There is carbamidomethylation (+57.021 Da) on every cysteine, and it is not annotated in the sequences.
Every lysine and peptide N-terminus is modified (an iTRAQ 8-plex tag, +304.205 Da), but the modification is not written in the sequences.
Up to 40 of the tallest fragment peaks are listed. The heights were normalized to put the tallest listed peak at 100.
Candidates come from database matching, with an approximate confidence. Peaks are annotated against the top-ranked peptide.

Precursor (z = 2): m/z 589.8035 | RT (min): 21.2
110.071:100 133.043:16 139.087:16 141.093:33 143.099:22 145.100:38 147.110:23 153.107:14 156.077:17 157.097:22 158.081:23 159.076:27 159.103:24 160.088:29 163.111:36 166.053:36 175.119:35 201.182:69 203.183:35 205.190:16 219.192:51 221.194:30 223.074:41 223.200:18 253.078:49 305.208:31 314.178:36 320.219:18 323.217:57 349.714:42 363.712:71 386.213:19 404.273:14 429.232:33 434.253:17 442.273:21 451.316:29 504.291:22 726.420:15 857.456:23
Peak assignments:
110.071,H immonium
159.076,y2-CH4SO
166.053,y1
223.074,y2
363.712,b4++
429.232,b5++
442.273,b1
726.420,b4
857.456,b5
Likeliest peptide: HQGVMVGM(ox)
Confidence: 99%
PTMs: oxidation on M8 | Formula: C42[13C]7H83N14[15N]O14S2 | Calculated monoisotopic mass: 1177.5891 Da | Precursor mass error: +2.9 ppm | Explained intensity: 29% | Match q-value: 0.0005 | Precursor neutral mass: 1177.592 Da | Residues the ladder does not order: Q2-V4

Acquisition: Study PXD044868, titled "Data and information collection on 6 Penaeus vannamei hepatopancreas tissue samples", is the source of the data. Biological source: Penaeus vannamei. Sample details: material: hepatopancreas; treatment: white spot syndrome virus infection; time: 12 h post infection. The protease here was trypsin. The instrument in this experiment was Q Exactive HF.